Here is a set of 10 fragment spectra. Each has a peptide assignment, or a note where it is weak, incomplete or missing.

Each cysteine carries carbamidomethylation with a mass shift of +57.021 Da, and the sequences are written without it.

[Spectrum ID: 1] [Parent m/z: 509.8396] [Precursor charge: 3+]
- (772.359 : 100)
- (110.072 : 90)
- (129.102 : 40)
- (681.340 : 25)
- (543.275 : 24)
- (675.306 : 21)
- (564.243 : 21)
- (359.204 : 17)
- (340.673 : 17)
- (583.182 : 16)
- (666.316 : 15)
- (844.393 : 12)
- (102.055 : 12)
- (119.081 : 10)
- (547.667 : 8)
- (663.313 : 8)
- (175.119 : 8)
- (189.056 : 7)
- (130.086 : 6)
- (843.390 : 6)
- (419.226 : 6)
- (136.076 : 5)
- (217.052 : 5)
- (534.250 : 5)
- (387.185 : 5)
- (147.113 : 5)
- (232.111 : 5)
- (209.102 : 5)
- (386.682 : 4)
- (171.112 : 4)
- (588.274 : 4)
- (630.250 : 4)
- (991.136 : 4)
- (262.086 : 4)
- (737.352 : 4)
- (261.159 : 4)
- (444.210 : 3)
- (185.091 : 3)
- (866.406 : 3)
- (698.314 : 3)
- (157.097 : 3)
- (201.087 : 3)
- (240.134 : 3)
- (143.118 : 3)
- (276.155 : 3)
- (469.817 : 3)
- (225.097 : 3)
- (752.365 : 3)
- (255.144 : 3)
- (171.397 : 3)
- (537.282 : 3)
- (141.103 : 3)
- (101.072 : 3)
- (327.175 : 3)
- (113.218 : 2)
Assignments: none made
Top hit: no confident match
Observed mass: 1526.497 Da

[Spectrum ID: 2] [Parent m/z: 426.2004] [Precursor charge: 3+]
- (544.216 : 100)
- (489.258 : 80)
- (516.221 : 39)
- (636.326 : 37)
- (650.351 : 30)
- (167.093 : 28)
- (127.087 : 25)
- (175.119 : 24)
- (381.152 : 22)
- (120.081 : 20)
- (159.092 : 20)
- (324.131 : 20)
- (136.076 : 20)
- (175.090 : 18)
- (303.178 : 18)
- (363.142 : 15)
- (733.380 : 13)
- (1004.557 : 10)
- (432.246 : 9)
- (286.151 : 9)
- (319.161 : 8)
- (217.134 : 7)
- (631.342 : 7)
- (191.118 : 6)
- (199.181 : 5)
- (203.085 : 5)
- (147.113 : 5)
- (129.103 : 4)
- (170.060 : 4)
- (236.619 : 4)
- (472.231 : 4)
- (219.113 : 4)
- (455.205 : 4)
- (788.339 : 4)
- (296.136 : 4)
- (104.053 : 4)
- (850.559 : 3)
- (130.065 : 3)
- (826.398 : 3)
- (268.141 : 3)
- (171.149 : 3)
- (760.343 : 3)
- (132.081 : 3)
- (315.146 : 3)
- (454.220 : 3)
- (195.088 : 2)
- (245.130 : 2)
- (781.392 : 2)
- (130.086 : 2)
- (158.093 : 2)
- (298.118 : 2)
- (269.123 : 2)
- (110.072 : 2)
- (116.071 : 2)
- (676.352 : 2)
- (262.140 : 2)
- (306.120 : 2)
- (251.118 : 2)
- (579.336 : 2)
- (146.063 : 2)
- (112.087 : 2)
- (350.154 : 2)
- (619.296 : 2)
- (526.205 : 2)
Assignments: none made
Top hit: no peptide assigned
Observed mass: 1275.579 Da

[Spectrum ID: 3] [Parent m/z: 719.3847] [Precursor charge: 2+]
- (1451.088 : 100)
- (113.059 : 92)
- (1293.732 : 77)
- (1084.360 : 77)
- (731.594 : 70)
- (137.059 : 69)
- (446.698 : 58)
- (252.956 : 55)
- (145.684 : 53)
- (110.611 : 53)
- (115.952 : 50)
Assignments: {"1293.732": "y10"}
Top hit: SGRTVEEIYQKK
P(correct): 0.40
Observed mass: 1436.755 Da

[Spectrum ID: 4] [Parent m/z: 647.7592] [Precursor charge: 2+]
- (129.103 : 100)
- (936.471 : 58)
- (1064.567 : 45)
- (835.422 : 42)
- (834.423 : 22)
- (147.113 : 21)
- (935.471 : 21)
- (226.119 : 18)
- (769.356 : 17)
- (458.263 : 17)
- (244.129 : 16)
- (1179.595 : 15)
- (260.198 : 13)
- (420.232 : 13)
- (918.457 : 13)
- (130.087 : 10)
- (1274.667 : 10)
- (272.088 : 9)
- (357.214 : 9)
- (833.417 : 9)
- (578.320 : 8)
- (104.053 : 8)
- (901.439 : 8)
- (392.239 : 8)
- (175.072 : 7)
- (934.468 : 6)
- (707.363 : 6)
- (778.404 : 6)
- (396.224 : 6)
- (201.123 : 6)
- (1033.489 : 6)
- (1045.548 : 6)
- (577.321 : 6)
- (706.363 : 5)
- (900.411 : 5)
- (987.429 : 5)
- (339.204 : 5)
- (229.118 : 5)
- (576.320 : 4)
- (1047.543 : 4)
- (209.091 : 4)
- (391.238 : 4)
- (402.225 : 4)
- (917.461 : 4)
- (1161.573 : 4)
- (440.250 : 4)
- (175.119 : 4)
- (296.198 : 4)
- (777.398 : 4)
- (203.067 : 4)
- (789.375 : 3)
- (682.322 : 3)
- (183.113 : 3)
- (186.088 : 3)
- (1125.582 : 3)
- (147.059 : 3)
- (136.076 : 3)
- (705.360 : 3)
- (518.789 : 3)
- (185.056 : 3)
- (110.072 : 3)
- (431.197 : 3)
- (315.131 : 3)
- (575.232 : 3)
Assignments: none made
Top hit: no reliable match
Observed mass: 1293.504 Da

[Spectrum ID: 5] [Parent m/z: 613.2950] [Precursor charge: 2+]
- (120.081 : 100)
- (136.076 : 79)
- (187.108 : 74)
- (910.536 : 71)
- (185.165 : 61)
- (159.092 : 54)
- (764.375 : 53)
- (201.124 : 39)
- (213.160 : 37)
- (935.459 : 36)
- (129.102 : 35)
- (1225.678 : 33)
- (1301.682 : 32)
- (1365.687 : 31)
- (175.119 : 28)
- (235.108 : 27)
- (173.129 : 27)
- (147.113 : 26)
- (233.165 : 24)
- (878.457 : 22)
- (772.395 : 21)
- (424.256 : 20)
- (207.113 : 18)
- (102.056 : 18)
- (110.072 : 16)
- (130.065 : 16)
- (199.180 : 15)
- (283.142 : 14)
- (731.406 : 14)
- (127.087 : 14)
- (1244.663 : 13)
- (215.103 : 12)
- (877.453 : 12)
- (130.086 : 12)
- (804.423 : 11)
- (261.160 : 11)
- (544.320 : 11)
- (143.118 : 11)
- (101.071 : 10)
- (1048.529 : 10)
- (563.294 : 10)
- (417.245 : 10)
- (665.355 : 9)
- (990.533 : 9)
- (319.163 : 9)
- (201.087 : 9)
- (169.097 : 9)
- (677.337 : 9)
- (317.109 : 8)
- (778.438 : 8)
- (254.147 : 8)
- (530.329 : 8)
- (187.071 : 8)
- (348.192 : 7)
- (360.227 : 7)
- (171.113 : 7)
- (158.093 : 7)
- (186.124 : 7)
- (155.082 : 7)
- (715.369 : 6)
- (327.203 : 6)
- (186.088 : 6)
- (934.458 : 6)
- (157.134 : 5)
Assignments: {"175.119": "y1", "665.355": "y5", "778.438": "y6", "317.109": "b3", "158.093": "y1-NH3", "102.056": "immonium E", "120.081": "immonium F"}
Top hit: SNDMLLTFER
P(correct): 0.25
Observed mass: 1224.575 Da

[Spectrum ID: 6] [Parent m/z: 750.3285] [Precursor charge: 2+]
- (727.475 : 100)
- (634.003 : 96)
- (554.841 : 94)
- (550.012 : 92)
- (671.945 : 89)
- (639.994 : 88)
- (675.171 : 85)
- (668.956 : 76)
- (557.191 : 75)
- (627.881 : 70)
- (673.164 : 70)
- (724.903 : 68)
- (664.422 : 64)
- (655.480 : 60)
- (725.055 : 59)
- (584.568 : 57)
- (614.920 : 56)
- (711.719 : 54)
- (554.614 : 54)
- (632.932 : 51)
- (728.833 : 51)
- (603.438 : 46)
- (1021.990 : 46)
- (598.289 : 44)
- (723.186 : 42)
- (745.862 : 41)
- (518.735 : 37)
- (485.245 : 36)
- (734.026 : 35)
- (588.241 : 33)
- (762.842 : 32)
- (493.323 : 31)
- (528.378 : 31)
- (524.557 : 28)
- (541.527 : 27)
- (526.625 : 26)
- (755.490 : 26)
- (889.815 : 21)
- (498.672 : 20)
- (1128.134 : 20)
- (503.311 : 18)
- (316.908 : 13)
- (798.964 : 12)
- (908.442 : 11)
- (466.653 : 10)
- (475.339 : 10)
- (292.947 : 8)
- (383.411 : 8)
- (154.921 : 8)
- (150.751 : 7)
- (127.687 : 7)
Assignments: none made
Top hit: unassigned
Observed mass: 1498.642 Da

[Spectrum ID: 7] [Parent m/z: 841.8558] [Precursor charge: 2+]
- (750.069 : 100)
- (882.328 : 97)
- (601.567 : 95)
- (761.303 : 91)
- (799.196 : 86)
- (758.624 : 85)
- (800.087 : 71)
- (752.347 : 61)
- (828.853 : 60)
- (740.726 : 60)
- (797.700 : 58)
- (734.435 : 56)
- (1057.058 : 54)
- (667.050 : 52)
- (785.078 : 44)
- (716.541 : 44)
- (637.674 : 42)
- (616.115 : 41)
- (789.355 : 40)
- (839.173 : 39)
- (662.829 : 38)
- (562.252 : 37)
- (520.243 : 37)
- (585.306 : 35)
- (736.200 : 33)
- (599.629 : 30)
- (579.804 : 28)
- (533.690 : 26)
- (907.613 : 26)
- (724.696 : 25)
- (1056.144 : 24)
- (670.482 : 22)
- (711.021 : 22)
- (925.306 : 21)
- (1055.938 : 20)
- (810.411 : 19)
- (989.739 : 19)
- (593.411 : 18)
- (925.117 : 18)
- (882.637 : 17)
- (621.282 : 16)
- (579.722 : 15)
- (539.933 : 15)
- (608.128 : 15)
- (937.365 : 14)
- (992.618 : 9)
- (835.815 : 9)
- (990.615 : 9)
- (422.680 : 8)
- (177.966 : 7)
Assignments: {"562.252": "y5"}
Top hit: DQGCVFNKDGNDGEK
P(correct): 0.60
Observed mass: 1681.697 Da

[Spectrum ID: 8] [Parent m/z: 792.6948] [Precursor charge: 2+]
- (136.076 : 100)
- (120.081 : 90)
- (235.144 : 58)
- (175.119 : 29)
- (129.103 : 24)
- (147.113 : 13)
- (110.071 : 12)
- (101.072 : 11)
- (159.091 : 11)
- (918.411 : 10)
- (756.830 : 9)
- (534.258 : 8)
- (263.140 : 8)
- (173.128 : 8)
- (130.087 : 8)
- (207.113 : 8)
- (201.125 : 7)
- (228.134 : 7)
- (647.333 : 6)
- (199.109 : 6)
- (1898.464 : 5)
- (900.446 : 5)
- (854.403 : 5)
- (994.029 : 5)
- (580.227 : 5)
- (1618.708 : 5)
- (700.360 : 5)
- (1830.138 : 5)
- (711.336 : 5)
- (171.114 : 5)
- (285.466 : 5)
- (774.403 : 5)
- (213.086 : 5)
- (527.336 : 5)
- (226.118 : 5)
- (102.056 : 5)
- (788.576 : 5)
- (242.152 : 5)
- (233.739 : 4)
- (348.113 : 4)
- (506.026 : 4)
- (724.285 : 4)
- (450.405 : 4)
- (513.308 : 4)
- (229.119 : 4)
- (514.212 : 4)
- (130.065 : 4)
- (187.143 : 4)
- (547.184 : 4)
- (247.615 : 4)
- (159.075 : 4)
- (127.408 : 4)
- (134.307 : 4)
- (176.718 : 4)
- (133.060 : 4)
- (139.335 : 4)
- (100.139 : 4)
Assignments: none made
Top hit: unknown
Observed mass: 1583.375 Da

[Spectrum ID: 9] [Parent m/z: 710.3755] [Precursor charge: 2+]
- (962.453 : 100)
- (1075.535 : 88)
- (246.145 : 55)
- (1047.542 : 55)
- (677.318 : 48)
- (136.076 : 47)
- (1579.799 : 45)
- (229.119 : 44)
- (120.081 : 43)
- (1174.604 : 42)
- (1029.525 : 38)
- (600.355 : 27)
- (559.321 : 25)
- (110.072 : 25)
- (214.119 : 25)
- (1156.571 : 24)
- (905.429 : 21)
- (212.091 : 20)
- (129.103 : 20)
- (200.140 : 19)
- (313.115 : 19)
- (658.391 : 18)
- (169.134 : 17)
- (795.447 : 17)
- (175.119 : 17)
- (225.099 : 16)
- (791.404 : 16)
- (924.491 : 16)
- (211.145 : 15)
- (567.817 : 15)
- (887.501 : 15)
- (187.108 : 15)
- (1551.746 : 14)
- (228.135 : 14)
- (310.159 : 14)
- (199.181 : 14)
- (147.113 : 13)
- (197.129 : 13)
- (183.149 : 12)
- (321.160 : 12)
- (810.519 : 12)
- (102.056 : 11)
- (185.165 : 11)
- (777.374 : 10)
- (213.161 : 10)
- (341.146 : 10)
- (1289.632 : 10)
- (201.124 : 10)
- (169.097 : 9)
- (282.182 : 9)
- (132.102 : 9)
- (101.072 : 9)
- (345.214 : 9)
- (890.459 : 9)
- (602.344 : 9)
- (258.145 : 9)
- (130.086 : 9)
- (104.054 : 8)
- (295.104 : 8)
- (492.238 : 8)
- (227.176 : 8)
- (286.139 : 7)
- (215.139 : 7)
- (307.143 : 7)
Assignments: none made
Top hit: unidentified
Observed mass: 1418.736 Da

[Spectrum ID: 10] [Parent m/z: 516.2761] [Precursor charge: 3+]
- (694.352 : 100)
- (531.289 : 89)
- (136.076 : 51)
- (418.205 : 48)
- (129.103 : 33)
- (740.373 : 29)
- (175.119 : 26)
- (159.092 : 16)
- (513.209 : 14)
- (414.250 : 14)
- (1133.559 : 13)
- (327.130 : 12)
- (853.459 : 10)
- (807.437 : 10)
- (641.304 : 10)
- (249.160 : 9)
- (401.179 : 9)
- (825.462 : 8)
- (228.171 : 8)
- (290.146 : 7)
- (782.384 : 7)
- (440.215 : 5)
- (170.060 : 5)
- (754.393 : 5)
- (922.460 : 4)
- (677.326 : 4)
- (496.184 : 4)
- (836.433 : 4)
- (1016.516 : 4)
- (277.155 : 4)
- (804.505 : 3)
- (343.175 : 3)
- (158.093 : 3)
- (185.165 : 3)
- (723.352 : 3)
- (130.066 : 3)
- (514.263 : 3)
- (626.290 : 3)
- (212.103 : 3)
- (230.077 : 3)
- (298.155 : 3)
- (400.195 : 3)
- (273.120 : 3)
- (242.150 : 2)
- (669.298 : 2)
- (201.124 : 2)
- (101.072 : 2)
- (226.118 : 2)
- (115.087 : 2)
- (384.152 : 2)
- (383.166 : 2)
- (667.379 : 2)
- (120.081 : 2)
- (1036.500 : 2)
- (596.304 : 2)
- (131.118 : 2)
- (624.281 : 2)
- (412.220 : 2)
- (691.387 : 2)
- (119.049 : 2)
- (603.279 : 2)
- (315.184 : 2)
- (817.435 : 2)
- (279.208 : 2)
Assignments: none made
Top hit: unassigned
Observed mass: 1545.806 Da

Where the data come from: The sample was sourced from Trypanosoma brucei. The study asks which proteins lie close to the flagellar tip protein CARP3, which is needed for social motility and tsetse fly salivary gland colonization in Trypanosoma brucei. Protease for the digest: trypsin. Which instrument? Q Exactive. Peaks come from MaxQuant's processed lists, in which most multiply charged fragments are given as 1+.